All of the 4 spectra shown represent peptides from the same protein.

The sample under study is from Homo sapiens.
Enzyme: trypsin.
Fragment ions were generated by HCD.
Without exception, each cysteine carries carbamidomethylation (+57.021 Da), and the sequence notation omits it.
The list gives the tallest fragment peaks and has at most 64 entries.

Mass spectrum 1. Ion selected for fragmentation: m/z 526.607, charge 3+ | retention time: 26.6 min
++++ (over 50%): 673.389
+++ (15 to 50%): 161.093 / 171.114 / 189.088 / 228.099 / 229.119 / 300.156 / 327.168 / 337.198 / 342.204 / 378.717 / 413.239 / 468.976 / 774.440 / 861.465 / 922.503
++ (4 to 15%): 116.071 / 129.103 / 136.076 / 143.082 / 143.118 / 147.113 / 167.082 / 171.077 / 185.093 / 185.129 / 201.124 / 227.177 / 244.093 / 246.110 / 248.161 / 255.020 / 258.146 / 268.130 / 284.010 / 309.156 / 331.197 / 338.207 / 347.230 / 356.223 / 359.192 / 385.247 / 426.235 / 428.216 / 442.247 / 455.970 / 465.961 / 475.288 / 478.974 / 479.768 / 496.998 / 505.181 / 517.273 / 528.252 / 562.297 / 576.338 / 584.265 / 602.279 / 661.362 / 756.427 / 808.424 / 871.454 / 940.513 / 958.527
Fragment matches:
116.071	y2-NH3²⁺
129.103	y1-H2O
143.118	internal-GL-CO
147.113	y1
161.093	a2
167.082	internal-SP-H2O
171.077	b2-H2O
171.114	internal-GL
185.093	internal-SP
189.088	b2
201.124	internal-LS
228.099	b3-H2O
246.110	b3
248.161	y2
258.146	internal-SGL
300.156	internal-TPT
309.156	internal-PTQ-H2O
327.168	internal-PTQ
331.197	a4
337.198	y6²⁺
347.230	y3
359.192	b4
378.717	y7-H2O²⁺
426.235	internal-PTQV
428.216	b5-H2O
475.288	y4
479.768	y9²⁺
576.338	y5
602.279	b7-H2O
673.389	y6
756.427	y7-H2O
774.440	y7
861.465	y8
940.513	y9-H2O
958.527	y9
Best hit: TSGLSSSPSTPTQVTK
ID confidence: very high, 99%

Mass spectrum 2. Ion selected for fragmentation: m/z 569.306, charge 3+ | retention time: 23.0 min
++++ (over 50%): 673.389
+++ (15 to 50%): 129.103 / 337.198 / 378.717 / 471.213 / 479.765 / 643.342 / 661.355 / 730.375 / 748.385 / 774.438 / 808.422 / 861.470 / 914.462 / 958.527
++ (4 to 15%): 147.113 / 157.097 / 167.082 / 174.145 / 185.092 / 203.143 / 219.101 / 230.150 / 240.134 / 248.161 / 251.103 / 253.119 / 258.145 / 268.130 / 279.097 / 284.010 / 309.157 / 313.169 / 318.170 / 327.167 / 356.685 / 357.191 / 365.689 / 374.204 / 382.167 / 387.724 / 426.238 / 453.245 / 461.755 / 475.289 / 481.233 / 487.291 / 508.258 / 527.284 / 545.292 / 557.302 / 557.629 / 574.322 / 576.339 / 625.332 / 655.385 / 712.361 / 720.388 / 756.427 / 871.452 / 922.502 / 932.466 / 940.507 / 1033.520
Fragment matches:
129.103	y1-H2O
147.113	y1
157.097	internal-SP-CO
167.082	internal-SP-H2O
185.092	internal-SP
230.150	b2
240.134	internal-SGL-H2O
248.161	y2
258.145	internal-SGL
309.157	internal-PTQ-H2O
327.167	internal-PTQ
337.198	y6²⁺
365.689	b8-H2O²⁺
374.204	b4
378.717	y7-H2O²⁺
387.724	y7²⁺
426.238	internal-PTQV
475.289	y4
479.765	y9²⁺
487.291	b5
508.258	b11-H2O²⁺
527.284	internal-PTQVT
574.322	b6
576.339	y5
643.342	b7-H2O
655.385	y6-H2O
661.355	b7
673.389	y6
720.388	a8
730.375	b8-H2O
748.385	b8
756.427	y7-H2O
774.438	y7
861.470	y8
914.462	b10-H2O
932.466	b10
940.507	y9-H2O
958.527	y9
1033.520	b11
Best hit: KTSGLSSSPSTPTQVTK
ID confidence: very high, 99%

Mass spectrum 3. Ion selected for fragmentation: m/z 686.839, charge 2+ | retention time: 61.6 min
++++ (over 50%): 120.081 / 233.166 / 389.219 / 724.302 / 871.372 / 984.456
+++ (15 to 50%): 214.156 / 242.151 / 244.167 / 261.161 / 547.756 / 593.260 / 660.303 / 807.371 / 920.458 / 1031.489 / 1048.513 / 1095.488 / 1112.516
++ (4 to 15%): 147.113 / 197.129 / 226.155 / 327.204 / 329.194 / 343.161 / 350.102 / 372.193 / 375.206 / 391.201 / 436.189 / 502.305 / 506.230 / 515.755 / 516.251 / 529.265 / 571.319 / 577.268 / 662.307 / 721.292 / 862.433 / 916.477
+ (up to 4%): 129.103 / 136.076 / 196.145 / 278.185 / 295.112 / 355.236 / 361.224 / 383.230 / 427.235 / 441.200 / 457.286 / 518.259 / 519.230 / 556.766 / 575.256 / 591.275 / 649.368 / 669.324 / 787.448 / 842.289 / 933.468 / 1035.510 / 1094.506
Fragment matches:
120.081	imm. F
129.103	y1-H2O
147.113	y1
214.156	internal-LQ-CO
226.155	y2-H2O
233.166	a2
242.151	internal-LQ
244.167	y2
261.161	b2
327.204	y3-CH4SO
350.102	internal-SDM[Oxidation]
355.236	internal-LQL
361.224	a3
372.193	b3-NH3
389.219	b3
391.201	y3
436.189	y7²⁺
502.305	b4
506.230	y4
529.265	y5-CH4SO
547.756	y9-H2O²⁺
556.766	y9²⁺
575.256	y5-H2O
593.260	y5
649.368	b5
660.303	y6-CH4SO
724.302	y6
807.371	y7-CH4SO
871.372	y7
920.458	y8-CH4SO
984.456	y8
1048.513	y9-CH4SO
1094.506	y9-H2O
1095.488	y9-NH3
1112.516	y9
Best hit: FLQLFMSDM[Oxidation]PK
ID confidence: very high, 98%

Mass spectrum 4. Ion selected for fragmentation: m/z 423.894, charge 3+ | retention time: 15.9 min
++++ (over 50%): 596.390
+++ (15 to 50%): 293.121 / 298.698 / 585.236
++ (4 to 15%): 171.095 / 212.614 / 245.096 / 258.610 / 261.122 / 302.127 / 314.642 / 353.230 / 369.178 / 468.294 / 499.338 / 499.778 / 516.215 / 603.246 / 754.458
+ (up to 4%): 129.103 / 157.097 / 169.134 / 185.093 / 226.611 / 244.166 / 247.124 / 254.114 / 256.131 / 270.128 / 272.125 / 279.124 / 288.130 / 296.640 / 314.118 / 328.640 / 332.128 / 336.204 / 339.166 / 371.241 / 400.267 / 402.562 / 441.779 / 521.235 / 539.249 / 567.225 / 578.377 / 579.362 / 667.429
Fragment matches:
129.103	y1-H2O
157.097	a2
185.093	b2
244.166	y2
245.096	internal-PM[Oxidation]
254.114	b3-H2O
256.131	internal-SAP
272.125	b3
298.698	y5²⁺
314.118	internal-SPM[Oxidation]-H2O
332.128	internal-SPM[Oxidation]
353.230	internal-PVR
369.178	b4
400.267	y3
402.562	p-CH4SO³⁺
499.338	y4
499.778	y9²⁺
516.215	b5
539.249	b6-CH4SO
579.362	y5-NH3
585.236	b6-H2O
596.390	y5
603.246	b6
667.429	y6
754.458	y7
Best hit: PSSPM[Oxidation]SAPVRPK
ID confidence: very high, 99%

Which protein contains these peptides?
5'-AMP-activated protein kinase subunit gamma-2 (PRKAG2, Q9UGJ0).

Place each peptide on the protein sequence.
PSSPMSAPVRPK (85-96), KTSGLSSSPSTPTQVTK (155-171), TSGLSSSPSTPTQVTK (156-171), FLQLFMSDMPK (407-417).

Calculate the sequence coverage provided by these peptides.
Out of 569 residues, 40; that is 7%.